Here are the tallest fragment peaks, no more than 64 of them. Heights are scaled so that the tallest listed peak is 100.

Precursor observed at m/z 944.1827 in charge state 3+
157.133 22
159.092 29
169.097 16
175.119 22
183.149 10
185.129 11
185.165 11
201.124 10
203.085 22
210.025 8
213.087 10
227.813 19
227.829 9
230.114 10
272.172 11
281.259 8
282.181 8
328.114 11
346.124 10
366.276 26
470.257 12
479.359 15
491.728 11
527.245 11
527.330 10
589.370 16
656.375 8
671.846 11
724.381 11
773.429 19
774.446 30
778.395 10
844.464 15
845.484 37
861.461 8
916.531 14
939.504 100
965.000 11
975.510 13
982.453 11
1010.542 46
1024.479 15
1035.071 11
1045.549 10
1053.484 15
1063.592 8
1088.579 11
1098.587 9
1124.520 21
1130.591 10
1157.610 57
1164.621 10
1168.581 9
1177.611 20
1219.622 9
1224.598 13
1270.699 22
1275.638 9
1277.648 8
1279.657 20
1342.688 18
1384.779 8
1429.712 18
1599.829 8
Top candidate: VKPDQALQGNLDPALLFAPWEALAPR
Certainty: probable
Could also be: n/a
PTMs: none; Precursor mass error: +3.0 ppm; Matched intensity: 34%; Order not shown by the fragments: V1-D12, P13-A14, P19-W20, A22-A24
Peaks accounted for: 159.092 -> imm W, 175.119 -> y1, 272.172 -> y2, 282.181 -> internal PAL, 470.257 -> y8^2+, 527.330 -> y5, 656.375 -> y6, 724.381 -> b14^2+, 939.504 -> y8, 1010.542 -> y9, 1157.610 -> y10, 1270.699 -> y11, 1279.657 -> b12

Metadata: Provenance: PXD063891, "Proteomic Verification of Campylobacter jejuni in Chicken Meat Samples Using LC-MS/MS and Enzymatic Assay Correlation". Experimental condition: material: bacterial colonies isolated from retail chicken meat; medium: selective agar, microaerobic, 37 °C; extract: whole-cell lysate, in-gel trypsin digest. Peptides were produced with trypsin as the protease. Mass spectrometer: Orbitrap Exploris 240.